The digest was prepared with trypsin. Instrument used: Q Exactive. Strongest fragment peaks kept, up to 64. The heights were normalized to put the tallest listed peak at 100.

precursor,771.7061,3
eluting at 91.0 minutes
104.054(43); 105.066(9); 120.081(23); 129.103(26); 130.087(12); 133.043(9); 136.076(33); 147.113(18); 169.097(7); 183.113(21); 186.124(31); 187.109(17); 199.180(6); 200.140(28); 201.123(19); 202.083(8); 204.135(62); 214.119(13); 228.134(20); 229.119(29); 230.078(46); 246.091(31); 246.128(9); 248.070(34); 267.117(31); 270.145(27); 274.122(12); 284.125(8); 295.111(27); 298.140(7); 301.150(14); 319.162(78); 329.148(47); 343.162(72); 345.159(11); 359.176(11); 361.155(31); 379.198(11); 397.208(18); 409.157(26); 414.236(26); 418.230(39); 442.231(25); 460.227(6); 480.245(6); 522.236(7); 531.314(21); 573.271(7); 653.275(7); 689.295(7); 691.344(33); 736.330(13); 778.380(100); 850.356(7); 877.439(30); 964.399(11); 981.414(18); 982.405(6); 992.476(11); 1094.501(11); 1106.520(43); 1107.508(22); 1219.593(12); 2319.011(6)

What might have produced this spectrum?
LDNVMYMNIINDVSCLVDNK
Confidence: 99%
Competing matches: none found

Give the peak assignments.
778.38 [y7]; 343.16 [b3]; 329.15 [DNV internal]; 104.05 [imm. M]; 1106.52 [y10]; 136.08 [imm. Y]; 691.34 [y6]; 877.44 [y8]; 229.12 [b2]; 414.24 [a4]; 129.10 [y1-H2O]; 409.16 [YMN internal]; 442.23 [b4]; 201.12 [a2]; 147.11 [y1]; 981.41 [b8]; 736.33 [b6]; 130.09 [y1-NH3]; 1219.59 [y11]; 964.40 [b8-NH3]; 992.48 [y9]; 359.18 [MNI internal]; 1094.50 [b9]; 345.16 [NVM internal]; 850.36 [b7-NH3]; 522.24 [YMNI internal]; 573.27 [b5]